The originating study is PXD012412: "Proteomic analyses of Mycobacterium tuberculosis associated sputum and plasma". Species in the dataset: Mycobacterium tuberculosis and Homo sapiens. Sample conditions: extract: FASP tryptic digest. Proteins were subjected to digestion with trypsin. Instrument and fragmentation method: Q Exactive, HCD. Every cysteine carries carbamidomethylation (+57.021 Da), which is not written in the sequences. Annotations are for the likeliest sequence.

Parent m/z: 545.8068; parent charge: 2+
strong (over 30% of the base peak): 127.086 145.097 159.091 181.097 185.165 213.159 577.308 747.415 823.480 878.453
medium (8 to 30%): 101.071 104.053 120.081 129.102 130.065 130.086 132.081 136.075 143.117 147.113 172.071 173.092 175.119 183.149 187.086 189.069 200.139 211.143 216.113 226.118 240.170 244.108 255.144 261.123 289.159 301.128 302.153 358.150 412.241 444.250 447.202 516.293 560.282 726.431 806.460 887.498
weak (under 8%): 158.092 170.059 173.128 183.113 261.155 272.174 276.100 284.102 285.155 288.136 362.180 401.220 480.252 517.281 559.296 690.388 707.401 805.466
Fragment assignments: 175.119: y1, 480.252: y4, 577.308: y5, 289.159: y5++, 690.388: y6, 747.415: y7, 878.453: y8, 213.159: b2, 401.220: b4, 158.092: y1-NH3, 362.180: y3-NH3, 559.296: y5-H2O, 560.282: y5-NH3, 185.165: a2, 288.136: internal VMG, 302.153: internal MGI, 104.053: M immonium, 120.081: F immonium
Putative peptide: LVMGIPTFGR, 0.99
Chemical formula: C50H83N13O12S | Error: -1.3 ppm | Share of listed intensity explained: 34% | Protein: Chitinase-3-like protein 1 (CHI3L1, P36222) | Protein's organism: Homo sapiens